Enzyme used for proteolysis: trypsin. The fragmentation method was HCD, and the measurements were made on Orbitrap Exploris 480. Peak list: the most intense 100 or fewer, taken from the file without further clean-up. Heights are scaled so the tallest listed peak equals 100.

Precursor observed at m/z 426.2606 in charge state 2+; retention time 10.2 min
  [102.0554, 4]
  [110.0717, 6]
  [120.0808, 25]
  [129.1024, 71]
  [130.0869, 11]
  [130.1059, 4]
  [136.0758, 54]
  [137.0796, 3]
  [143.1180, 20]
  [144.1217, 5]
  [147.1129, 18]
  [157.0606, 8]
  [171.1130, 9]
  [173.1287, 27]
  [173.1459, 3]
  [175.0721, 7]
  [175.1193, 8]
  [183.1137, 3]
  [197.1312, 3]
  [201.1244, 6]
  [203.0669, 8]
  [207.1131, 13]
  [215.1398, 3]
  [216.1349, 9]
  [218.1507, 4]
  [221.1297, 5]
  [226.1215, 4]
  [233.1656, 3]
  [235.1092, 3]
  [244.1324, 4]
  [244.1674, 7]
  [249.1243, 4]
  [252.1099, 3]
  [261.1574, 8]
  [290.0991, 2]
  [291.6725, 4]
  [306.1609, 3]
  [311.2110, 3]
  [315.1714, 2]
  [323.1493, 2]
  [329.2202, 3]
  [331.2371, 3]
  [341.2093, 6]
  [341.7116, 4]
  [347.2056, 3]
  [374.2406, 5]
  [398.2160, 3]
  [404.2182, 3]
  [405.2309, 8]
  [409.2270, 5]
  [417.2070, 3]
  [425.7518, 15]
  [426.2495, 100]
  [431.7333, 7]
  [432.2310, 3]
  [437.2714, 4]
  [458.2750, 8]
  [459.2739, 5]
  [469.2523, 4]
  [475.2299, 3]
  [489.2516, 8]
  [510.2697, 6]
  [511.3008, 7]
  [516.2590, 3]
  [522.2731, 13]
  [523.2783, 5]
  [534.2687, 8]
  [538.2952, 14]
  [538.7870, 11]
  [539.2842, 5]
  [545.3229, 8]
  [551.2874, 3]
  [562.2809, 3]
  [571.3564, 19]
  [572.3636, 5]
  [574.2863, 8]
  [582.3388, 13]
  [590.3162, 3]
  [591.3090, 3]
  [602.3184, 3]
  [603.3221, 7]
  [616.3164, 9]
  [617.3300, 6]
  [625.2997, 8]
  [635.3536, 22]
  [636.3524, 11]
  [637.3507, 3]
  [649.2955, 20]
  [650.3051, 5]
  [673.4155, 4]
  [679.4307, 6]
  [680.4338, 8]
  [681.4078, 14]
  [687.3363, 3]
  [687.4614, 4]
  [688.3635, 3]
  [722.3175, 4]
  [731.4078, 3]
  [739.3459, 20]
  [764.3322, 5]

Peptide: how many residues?
Residues: 8.

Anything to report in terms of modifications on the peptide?
No, nothing to report.

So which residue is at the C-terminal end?
K, lysine.

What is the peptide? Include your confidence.
GLVAHNIK (probable, 95%)

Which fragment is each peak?
129.1024  y1-H2O+
143.1180  a2+
147.1129  y1+
681.4078  y6+
582.3388  y5+
130.0869  y1-NH3+
171.1130  b2+
511.3008  y4+
110.0717  Imm-H
341.2093  y6++
374.2406  y3+
144.1217  a2+ isotope
291.6725  y5++
130.1059  y1-H2O+ isotope
341.7116  y6++ isotope
Probably co-isolated: SDDEVMR/2 at m/z 426.18, with y1+ 175.1193, b2+ 203.0669, y2+ 306.1609, y3+ 405.2309, y4+ 534.2687, y5+ 649.2955, y6+ 764.3322